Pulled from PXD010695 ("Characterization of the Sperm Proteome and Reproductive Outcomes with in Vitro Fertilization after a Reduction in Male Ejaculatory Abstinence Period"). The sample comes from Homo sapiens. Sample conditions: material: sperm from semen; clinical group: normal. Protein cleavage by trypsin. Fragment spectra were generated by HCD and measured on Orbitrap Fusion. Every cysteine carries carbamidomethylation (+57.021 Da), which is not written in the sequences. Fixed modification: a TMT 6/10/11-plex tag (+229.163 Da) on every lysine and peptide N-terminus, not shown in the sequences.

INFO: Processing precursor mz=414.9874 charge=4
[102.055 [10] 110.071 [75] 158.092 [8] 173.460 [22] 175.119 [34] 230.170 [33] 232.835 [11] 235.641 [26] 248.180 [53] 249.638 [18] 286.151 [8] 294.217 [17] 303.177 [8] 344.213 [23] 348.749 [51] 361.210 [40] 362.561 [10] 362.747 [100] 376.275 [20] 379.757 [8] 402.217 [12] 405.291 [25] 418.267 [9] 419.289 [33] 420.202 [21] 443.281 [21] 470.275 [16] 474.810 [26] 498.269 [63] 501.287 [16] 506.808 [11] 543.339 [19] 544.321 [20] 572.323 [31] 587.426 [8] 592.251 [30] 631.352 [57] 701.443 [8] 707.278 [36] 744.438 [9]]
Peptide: KHLLN[Deamidated]GDNMR, probability 99%
Monoisotopic mass: 1655.9183 Da | Mass error: +1.3 ppm | Intensity explained: 38% | Bond coverage: 7 of 9 | Taxon: Homo sapiens | Neutral mass: 1655.920 Da
Fragment ions:
mz,ion
110.071,Imm-H
158.092,y1-NH3
175.119,y1
230.170,whole tag
294.217,b1(2+)
362.747,b2(2+)
419.289,b3(2+)
420.202,y3
587.426,b1
592.251,y5
707.278,y6